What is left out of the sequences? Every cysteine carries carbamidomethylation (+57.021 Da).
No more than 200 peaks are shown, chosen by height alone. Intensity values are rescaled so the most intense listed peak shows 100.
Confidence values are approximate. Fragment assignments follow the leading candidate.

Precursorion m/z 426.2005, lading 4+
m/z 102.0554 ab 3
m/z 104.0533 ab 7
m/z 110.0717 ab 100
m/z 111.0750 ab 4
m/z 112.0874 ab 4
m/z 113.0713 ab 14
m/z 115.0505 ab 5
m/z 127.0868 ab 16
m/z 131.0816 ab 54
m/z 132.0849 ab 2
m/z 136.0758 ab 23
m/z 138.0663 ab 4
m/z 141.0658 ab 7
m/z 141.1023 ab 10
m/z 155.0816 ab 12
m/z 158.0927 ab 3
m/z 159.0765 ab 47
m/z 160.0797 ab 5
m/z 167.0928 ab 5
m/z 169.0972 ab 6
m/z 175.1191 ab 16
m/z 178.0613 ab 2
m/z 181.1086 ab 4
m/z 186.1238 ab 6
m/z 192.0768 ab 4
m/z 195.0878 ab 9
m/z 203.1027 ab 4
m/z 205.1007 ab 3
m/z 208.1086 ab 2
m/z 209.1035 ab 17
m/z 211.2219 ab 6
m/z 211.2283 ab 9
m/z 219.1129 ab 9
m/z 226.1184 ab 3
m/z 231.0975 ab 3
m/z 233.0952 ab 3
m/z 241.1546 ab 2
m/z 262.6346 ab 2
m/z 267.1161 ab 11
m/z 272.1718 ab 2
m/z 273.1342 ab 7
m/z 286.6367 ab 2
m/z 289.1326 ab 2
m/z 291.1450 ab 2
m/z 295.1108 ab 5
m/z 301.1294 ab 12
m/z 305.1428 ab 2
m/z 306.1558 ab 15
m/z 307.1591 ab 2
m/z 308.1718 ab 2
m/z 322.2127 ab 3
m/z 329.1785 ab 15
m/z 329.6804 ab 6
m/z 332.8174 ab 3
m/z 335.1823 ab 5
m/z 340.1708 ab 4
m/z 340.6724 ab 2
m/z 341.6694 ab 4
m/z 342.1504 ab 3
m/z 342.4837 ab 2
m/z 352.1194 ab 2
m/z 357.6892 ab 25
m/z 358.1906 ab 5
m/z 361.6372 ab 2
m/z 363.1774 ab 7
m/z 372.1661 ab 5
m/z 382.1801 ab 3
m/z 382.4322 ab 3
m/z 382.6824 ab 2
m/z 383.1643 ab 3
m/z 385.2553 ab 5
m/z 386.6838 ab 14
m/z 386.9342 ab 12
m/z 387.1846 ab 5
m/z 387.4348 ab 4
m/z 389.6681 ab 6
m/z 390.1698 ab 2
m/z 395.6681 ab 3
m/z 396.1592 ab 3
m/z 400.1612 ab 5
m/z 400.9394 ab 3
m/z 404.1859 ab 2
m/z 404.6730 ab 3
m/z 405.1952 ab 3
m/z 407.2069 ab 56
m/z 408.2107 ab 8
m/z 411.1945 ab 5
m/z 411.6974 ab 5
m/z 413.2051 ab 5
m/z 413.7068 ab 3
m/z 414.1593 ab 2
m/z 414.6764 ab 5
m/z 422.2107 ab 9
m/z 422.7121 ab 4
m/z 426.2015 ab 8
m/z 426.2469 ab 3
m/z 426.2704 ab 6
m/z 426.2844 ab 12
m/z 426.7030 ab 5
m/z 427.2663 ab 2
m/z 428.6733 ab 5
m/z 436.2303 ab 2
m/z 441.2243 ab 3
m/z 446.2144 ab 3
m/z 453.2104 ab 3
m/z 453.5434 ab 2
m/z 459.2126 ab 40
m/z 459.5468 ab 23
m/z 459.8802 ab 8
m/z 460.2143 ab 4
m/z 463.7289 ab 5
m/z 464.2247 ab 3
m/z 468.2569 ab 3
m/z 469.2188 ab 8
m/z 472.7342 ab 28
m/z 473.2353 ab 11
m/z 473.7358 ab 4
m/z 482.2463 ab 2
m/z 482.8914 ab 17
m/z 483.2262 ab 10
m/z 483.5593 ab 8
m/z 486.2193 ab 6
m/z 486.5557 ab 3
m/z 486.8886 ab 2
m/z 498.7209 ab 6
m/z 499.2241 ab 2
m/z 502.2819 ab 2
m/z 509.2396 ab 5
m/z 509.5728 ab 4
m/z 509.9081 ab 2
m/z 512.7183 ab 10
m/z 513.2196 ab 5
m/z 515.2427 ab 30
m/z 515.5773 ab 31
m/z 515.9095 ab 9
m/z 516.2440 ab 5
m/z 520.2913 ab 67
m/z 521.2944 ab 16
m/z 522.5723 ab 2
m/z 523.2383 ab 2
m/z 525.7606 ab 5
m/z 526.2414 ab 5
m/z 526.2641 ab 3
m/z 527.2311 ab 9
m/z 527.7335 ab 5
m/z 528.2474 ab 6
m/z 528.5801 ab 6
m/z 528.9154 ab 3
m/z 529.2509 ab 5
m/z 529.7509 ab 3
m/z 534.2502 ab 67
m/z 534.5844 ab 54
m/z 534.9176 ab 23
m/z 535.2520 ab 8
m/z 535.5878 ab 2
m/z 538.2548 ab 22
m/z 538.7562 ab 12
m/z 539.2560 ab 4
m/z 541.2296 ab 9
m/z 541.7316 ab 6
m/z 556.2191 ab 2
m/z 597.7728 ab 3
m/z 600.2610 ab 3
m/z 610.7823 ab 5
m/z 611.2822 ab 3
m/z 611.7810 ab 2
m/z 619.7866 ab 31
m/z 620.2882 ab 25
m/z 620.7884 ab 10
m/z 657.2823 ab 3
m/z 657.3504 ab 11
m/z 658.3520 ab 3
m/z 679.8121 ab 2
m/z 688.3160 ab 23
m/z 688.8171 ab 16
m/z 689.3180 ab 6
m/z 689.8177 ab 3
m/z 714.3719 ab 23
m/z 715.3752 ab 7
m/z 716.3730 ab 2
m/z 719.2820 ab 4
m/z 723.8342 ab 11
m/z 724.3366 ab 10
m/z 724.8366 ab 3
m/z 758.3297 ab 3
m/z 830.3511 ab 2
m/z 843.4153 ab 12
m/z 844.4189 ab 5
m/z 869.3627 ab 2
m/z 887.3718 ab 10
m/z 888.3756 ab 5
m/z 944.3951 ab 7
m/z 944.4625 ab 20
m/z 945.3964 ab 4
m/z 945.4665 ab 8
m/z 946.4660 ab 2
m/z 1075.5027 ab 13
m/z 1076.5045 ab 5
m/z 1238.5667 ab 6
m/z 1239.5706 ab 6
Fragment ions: 110.0717 (H immonium) | 534.2502 (y14+++) | 520.2913 (y4) | 407.2069 (y3) | 131.0816 (a2) | 534.5844 (y14+++ iso1) | 159.0765 (b2) | 459.2126 (y11+++) | 515.5773 (y13+++ iso1) | 619.7866 (y10++) | 515.2427 (y13+++) | 472.7342 (y8++) | 620.2882 (y10++ iso1) | 357.6892 (y6++) | 714.3719 (y6) | 534.9176 (y14+++ iso2) | 136.0758 (Y immonium) | 459.5468 (y11+++ iso1) | 688.3160 (y11++) | 538.2548 (y9++) | 944.4625 (y8) | 209.1035 (internal AH) | 482.8914 (y12+++) | 688.8171 (y11++ iso1) | 521.2944 (y4 iso1) | 127.0868 (internal GP-CO) | 175.1191 (y1) | 329.1785 (y5++) | 306.1558 (y2) | 386.6838 (y13++++) | 1075.5027 (y9) | 155.0816 (internal GP) | 386.9342 (y13++++ iso1) | 301.1294 (internal HY) | 843.4153 (y7) | 538.7562 (y9++ iso1) | 723.8342 (y12++) | 657.3504 (y5) | 267.1161 (internal YM-CO) | 473.2353 (y8++ iso1) | 141.1023 (internal PA-CO) | 483.2262 (y12+++ iso1) | 724.3366 (y12++ iso1) | 620.7884 (y10++ iso2) | 515.9095 (y13+++ iso2) | 195.0878 (internal GH) | 422.2107 (y7++) | 408.2107 (y3 iso1) | 459.8802 (y11+++ iso2) | 426.2015 (p++++) | 945.4665 (y8 iso1) | 469.2188 (internal PAHY) | 483.5593 (y12+++ iso2) | 535.2520 (y14+++ iso3) | 715.3752 (y6 iso1) | 141.0658 (b2-H2O) | 363.1774 (internal GPAH) | 273.1342 (internal HY-CO) | 104.0533 (M immonium) | 169.0972 (internal PA) | 1239.5706 (y10 iso1) | 329.6804 (y5++ iso1) | 689.3180 (y11++ iso2) | 1238.5667 (y10) | 413.2051 (y7-H2O++) | 1076.5045 (y9 iso1) | 516.2440 (y13+++ iso3) | 358.1906 (y6++ iso1) | 844.4189 (y7 iso1) | 610.7823 (y10-H2O++) | 372.1661 (internal AHY) | 295.1108 (internal YM) | 387.1846 (y13++++ iso2) | 160.0797 (b2 iso1) | 167.0928 (internal GH-CO) | 463.7289 (y8-H2O++) | 387.4348 (y13++++ iso3) | 181.1086 (internal AH-CO) | 422.7121 (y7++ iso1) | 203.1027 (internal TE-CO) | 112.0874 (R-NH3 immonium) | 539.2560 (y9++ iso2) | 111.0750 (H immonium iso1) | 473.7358 (y8++ iso2) | 460.2143 (y11+++ iso3) | 658.3520 (y5 iso1) | 231.0975 (internal TE) | 464.2247 (b5) | 758.3297 (b7) | 611.2822 (y10-H2O++ iso1) | 158.0927 (y1-NH3) | 400.9394 (y14++++) | 226.1184 (internal GPA) | 102.0554 (E immonium) | 446.2144 (b5-H2O) | 689.8177 (y11++ iso3) | 600.2610 (internal PAHYM) | 396.1592 (internal YMT) | 413.7068 (y7-H2O++ iso1) | 233.0952 (internal MT) | 205.1007 (internal MT-CO) | 724.8366 (y12++ iso2) | 946.4660 (y8 iso2) | 132.0849 (a2 iso1) | 502.2819 (y4-H2O) | 308.1718 (internal GHL) | 307.1591 (y2 iso1) | 611.7810 (y10-H2O++ iso2) | 289.1326 (y2-NH3) | 436.2303 (a5) | 716.3730 (y6 iso2) | 305.1428 (b6-H2O++)
Suggested sequence: TGPAHYMTEGHLTMR (prob. 99%)
Mods: none
Calculated mass: 1700.7763 Da
Error: -2.0 ppm
Explained intensity: 79%
Source protein: Dual specificity tyrosine-phosphorylation-regulated kinase 1A (DYRK1A, Q13627)
Protein's organism: Homo sapiens
Observed mass: 1700.773 Da
Residues whose order the peaks leave open: none

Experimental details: Source species: Homo sapiens. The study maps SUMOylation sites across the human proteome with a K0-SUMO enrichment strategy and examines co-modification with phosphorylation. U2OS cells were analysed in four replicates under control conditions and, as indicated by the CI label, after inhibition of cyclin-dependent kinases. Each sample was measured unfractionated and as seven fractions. The sample: strain: U2OS; material: cells; extract: SUMO-modified peptides enriched; method: Q Exactive HF, fractionated; fraction: fraction 4. Ion dissociation was performed by HCD.